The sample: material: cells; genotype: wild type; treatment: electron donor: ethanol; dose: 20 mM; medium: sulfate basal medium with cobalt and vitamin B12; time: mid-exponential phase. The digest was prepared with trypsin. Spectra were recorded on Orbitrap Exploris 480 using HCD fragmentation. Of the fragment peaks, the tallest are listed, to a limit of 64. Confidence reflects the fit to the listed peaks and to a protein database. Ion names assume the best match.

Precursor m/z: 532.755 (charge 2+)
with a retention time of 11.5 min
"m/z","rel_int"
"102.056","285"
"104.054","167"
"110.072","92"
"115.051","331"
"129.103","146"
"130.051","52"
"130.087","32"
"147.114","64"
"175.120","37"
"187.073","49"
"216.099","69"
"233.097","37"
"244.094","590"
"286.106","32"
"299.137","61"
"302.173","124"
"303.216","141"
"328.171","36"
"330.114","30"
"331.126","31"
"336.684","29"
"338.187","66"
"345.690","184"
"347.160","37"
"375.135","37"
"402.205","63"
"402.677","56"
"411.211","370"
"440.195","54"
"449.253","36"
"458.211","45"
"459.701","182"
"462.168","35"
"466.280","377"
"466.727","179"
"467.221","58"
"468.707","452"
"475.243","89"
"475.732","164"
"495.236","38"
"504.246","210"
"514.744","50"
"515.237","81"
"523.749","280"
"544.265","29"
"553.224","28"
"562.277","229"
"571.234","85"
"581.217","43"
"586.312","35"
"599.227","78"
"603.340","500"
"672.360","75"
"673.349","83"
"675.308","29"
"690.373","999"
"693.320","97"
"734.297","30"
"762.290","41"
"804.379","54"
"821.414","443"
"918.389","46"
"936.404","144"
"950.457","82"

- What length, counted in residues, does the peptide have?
  Its length is 9 residues.

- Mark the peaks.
  102.056 -> imm(E) | 104.054 -> imm(M) | 110.072 -> imm(H) | 115.051 -> b2+ | 129.103 -> y1-H2O+ | 130.087 -> y1-NH3+ | 147.114 -> y1+ | 187.073 -> int. GE | 216.099 -> a3+ | 244.094 -> b3+ | 302.173 -> y4++ | 303.216 -> y2+ | 336.684 -> y5-H2O++ | 345.690 -> y5++ | 375.135 -> b4+ | 402.205 -> y6-H2O++ | 411.211 -> y6++ | 449.253 -> y3-NH3+ | 459.701 -> b8++ | 462.168 -> b5+ | 466.280 -> y3+ | 466.727 -> y7-H2O++ | 467.221 -> y7-NH3++ | 475.732 -> y7++ | 495.236 -> y8-H2O++ | 504.246 -> y8++ | 523.749 -> prec-H2O++ | 544.265 -> int. SHYR | 571.234 -> a6+ | 581.217 -> b6-H2O+ | 586.312 -> y4-NH3+ | 599.227 -> b6+ | 603.340 -> y4+ | 672.360 -> y5-H2O+ | 673.349 -> y5-NH3+ | 690.373 -> y5+ | 734.297 -> a7+ | 762.290 -> b7+ | 821.414 -> y6+ | 918.389 -> b8+ | 950.457 -> y7+

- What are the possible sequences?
  GGEMSHYRK
Est. probability: 99%

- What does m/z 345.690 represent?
  The peak at m/z 345.690 comes from y5++, that is, the last 5 residues (SHYRK), charge 2+.